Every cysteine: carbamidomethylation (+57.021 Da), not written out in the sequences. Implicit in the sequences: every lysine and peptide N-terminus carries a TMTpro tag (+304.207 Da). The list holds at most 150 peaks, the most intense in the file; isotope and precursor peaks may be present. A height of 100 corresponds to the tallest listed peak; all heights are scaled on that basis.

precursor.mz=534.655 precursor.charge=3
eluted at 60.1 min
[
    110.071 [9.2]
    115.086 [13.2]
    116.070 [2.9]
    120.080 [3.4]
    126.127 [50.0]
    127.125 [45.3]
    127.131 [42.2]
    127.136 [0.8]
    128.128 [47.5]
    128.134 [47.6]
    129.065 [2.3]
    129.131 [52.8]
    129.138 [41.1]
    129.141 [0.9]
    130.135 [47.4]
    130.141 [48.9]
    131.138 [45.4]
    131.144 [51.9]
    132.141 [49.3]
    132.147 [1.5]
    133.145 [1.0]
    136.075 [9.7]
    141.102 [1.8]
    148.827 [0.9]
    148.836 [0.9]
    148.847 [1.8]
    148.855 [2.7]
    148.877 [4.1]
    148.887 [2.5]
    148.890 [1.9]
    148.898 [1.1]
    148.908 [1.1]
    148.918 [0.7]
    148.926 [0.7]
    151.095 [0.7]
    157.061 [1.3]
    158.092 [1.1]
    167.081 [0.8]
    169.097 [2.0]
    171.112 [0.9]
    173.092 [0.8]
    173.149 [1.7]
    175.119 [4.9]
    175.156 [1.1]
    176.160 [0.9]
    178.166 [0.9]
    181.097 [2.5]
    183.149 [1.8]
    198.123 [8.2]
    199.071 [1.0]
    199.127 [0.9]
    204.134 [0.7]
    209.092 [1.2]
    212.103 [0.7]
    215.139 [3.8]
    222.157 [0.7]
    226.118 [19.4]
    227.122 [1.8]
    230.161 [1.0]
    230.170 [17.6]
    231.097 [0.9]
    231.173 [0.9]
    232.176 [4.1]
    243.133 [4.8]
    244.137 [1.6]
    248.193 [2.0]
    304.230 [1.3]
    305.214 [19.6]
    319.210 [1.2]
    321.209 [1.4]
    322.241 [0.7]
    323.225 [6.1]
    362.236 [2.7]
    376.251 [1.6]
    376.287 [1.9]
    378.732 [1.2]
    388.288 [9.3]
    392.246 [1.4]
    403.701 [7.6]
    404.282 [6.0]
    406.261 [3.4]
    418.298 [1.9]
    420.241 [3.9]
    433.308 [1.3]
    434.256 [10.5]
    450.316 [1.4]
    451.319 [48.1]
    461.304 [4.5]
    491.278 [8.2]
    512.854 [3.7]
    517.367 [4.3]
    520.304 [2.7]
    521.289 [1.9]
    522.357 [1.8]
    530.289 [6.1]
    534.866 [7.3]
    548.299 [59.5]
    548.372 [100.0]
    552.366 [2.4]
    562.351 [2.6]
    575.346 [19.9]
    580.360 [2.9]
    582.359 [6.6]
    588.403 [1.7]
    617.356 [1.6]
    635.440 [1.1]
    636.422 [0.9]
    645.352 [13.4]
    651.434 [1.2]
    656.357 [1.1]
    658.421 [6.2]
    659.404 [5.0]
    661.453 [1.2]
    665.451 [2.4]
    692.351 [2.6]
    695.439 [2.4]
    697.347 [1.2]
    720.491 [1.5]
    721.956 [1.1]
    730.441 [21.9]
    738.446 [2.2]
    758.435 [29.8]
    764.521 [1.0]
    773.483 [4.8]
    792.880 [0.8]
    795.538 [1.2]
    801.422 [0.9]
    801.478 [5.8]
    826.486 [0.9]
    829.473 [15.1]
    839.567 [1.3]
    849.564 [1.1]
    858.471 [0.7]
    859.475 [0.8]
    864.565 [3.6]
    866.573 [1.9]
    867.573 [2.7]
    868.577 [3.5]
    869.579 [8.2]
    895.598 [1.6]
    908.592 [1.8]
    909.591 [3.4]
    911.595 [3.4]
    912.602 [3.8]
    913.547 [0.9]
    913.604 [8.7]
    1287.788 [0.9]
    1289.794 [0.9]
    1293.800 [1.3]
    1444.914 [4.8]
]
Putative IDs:
1. EGGPLAPQPK (confidence 99%)
Mods: only the fixed ones
Calculated mass: 1600.9434 Da
Cleavages seen: 8 of 9
Protein's organism: Mus musculus
Neutral mass: 1600.943 Da
Fragment ions: 126.127 reporter | 127.125 reporter | 127.131 reporter | 127.136 reporter | 128.128 reporter | 128.134 reporter | 129.131 reporter | 129.138 reporter | 129.141 reporter | 130.135 reporter | 130.141 reporter | 131.138 reporter | 131.144 reporter | 132.141 reporter | 132.147 reporter | 133.145 reporter | 141.102 internal AP-CO | 169.097 internal AP | 198.123 internal PQ-CO | 199.127 internal PQ-CO isotope | 212.103 internal GGP | 226.118 internal PQ | 227.122 internal PQ isotope | 305.214 whole tag | 378.732 y4-NH3 2+ | 406.261 a1 | 433.308 y1-H2O | 434.256 b1 | 451.319 y1 | 491.278 b2 | 520.304 a3 | 530.289 b3-H2O | 548.299 b3 | 548.372 y2 | 617.356 a4 | 645.352 b4 | 658.421 y3-H2O | 659.404 y3-NH3 | 730.441 a5 | 758.435 b5 | 773.483 y4 | 801.478 precursor 2+ | 829.473 b6

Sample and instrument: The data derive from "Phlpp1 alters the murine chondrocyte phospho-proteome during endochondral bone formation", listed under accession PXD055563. The sample analysed here came from Mus musculus. Sample details: material: chondrocytes; extract: total protein (unenriched); fraction: 05. The sample was digested using trypsin. The measurements were made on Orbitrap Fusion Lumos.